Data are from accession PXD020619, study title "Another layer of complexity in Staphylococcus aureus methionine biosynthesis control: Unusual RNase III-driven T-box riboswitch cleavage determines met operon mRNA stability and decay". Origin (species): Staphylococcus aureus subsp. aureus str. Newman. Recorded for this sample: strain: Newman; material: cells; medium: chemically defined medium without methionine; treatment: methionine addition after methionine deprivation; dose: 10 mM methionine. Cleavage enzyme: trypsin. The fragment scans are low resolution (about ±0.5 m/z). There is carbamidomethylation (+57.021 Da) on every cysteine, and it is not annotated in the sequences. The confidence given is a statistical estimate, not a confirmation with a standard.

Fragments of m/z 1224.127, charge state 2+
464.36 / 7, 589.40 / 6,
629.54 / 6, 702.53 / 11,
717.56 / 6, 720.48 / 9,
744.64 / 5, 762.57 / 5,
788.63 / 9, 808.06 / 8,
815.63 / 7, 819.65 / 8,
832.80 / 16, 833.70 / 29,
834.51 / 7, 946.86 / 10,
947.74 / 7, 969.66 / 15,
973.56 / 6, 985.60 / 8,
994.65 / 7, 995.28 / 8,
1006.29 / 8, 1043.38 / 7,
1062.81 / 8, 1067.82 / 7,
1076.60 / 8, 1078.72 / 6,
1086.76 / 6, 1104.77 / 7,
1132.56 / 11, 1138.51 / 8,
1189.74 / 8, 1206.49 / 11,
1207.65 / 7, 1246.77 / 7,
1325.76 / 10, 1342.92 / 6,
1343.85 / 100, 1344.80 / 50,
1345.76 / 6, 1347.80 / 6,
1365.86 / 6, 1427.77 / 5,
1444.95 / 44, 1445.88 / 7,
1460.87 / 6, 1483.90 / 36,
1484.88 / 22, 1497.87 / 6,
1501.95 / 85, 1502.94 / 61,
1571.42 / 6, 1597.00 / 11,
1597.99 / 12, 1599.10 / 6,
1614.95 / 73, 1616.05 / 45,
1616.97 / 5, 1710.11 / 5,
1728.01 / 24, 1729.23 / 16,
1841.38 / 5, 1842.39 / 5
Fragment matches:
b6-H2O 589.40
b7-H2O 702.53
b7 720.48
y15 2+ 808.06
y8 832.80
b8 833.70
b8 iso1 834.51
b9 946.86
b9 iso1 947.74
y9 969.66
b10-H2O 985.60
y18 2+ 994.65
b11-H2O 1086.76
b11 1104.77
y10 1132.56
y11 1246.77
y12-H2O 1325.76
y12 1343.85
y12 iso1 1344.80
y13-NH3 1427.77
y13 1444.95
y13 iso1 1445.88
b14-H2O 1460.87
y14 1501.95
y14 iso1 1502.94
y15-H2O 1597.00
b15-H2O or y15-NH3 1597.99
y15 1614.95
y16-H2O 1710.11
y16 1728.01
Top hit: AMAADFLILGTPNYHGSYSGILK[+8.0142], 0.99
Modifications: a heavy SILAC label on K23; Elemental formula: C106[13C]6H171N25[15N]2O32S; Calculated monoisotopic mass: 2446.2446 Da; Explained intensity: 67%; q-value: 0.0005; Observed mass: 2446.239 Da; Residues whose order the peaks leave open: A1-D5, F6-L7, G16-K23